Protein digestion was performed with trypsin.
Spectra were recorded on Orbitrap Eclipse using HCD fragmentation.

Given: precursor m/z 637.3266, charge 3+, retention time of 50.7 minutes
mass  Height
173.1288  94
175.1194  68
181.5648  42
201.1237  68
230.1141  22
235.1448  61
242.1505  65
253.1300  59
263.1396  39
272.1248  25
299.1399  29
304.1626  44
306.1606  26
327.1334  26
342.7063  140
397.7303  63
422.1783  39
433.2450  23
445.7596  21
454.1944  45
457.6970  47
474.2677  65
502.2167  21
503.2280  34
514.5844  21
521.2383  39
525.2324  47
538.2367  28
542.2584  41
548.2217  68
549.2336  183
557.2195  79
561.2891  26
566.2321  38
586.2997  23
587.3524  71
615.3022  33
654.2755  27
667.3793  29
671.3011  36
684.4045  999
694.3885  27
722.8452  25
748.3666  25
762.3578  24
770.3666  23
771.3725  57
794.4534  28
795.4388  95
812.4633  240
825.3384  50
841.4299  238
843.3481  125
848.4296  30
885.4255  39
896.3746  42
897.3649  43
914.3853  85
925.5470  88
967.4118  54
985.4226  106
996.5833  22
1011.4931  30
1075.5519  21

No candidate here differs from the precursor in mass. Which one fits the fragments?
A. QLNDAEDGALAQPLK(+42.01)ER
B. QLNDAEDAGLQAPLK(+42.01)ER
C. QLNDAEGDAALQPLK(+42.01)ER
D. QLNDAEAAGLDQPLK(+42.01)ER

Answer: C (QLNDAEGDAALQPLK(+42.01)ER). Matches among the b and y ions: 13 for A, 11 for B, 15 for C and 10 for D.

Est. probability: 99%
Peaks accounted for:
684.4045 → y5
812.4633 → y6
342.7063 → y5 2+
843.3481 → b8
985.4226 → b10
795.4388 → y6-NH3
925.5470 → y7
914.3853 → b9
587.3524 → y4
175.1194 → y1
242.1505 → b2
474.2677 → y3
397.7303 → y6-H2O 2+
967.4118 → b10-H2O
825.3384 → b8-H2O
525.2324 → b5-NH3
454.1944 → b4-NH3
304.1626 → y2
897.3649 → b9-NH3
896.3746 → b9-H2O
542.2584 → b5
671.3011 → b6
667.3793 → y5-NH3
794.4534 → y6-H2O
654.2755 → b6-NH3
996.5833 → y8